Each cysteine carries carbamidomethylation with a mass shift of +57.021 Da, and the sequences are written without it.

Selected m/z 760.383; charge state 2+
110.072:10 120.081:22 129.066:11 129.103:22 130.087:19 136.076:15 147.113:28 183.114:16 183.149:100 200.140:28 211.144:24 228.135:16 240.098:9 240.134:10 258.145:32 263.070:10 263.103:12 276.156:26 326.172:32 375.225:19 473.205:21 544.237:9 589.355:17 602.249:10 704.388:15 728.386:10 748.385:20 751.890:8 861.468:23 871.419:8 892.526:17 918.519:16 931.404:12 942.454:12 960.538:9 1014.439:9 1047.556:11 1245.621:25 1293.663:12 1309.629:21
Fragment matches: 129.103 is y1-18 | 130.087 is y1-17 | 147.113 is y1 | 183.149 is a2 | 211.144 is b2 | 258.145 is y2-18 | 263.070 is internal DM[Oxidation] | 276.156 is y2 | 326.172 is b3 | 375.225 is y3 | 473.205 is b4 | 589.355 is y5 | 602.249 is b5 | 704.388 is y6 | 728.386 is parent-64(2+) | 918.519 is y8 | 931.404 is b8 | 1014.439 is b9-18 | 1047.556 is y9 | 1245.621 is y11-64 | 1309.629 is y11
Candidates: {"PIDM[Oxidation]ETIDTLVEK": "confident, 99%"}
Modifications: oxidation on M4 | Molecular formula: C65H110N14O25S | Observed mass: 1518.751 Da | Specificity: one end was not made by the enzyme | Order not fixed by the main ion series: P1-I2, T6-I7, T9-L10

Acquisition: The peptides result from digestion with trypsin. Ion dissociation was performed by HCD.